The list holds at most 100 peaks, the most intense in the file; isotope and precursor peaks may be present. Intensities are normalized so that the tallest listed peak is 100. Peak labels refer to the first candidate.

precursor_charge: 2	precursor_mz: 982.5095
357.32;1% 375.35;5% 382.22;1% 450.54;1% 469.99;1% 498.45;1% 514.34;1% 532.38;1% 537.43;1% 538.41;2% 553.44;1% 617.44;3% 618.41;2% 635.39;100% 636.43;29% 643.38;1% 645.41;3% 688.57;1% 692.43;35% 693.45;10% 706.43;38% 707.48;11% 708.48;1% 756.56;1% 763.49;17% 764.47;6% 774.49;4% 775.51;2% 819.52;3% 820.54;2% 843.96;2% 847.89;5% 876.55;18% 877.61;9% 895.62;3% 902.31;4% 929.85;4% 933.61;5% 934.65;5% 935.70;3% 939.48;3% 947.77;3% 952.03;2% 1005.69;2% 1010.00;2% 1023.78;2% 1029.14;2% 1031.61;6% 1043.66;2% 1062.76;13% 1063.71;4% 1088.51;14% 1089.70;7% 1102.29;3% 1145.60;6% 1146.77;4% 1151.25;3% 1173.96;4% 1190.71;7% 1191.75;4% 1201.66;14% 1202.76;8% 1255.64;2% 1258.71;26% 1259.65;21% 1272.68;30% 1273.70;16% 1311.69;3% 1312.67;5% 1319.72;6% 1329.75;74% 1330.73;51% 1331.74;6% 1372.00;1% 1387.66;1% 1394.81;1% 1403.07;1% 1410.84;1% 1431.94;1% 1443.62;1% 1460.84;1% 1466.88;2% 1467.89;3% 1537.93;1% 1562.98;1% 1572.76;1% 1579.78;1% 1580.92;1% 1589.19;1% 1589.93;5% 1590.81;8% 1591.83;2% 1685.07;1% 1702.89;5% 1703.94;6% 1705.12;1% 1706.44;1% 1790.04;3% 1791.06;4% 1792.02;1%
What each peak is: y3 (375.35); y4 (538.41); y5 (635.39); y6 (706.43); y7 (819.52); y8 (876.55); y9 (1062.76); y10 (1190.71); y11 (1319.72); y12 (1466.88); b6 (645.41); b7 (774.49); b9 (1088.51); b10 (1145.60); b11 (1258.71); b12 (1329.75); b14 (1589.93); b15 (1702.89); b16 (1790.04); b12-H2O (1311.69); b12-NH3 (1312.67); y5 isotope (636.43); y6 isotope (707.48); b7 isotope (775.51); y7 isotope (820.54); y8 isotope (877.61); y9 isotope (1063.71); b9 isotope (1089.70); b10 isotope (1146.77); y10 isotope (1191.75); b11 isotope (1259.65); b12 isotope (1330.73); b15 isotope (1703.94); b16 isotope (1791.06)
Hits:
#1 AALELFEQE[+57.0215]GLAPYLSR [75%]
Neutral mass: 1963.004 Da

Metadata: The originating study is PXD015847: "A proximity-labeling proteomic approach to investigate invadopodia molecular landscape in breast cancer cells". The sample is from Homo sapiens. BioID proximity biotinylation was used to map the in-cell neighbours of the invadopodia protein Tks5 in MDA-MB-231 breast cancer cells seeded on gelatin. Biotinylated proteins captured from cells expressing full-length Tks5-BirA*, PX-domain-deleted Tks5-BirA* (short form, not localized to invadopodia) or BirA* alone were compared by label-free quantification, with biological duplicates each injected three times. The sample: strain: MDA-MB-231; material: cells; extract: avidin pulldown of biotinylated proteins. Peptides were produced with trypsin as the protease. Mass spectrometer used: LTQ Orbitrap Velos. MS2 resolution: low (0.5 m/z tolerance).